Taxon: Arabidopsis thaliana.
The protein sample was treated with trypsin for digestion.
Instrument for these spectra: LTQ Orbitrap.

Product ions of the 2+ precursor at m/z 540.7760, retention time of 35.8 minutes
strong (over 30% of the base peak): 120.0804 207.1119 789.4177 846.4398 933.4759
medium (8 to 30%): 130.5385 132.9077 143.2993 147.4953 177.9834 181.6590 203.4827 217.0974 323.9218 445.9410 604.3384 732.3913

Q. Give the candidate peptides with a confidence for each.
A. FSGGGATTVQR (confidence 0.99)

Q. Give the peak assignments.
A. 120.0804 [imm(F)]; 207.1119 [a2]; 217.0974 [b2-H2O]; 604.3384 [y5]; 732.3913 [y7]; 789.4177 [y8]; 846.4398 [y9]; 933.4759 [y10]

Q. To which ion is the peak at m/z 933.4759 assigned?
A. At m/z 933.4759: y10, corresponding to the last 10 residues (SGGGATTVQR), charge 1+.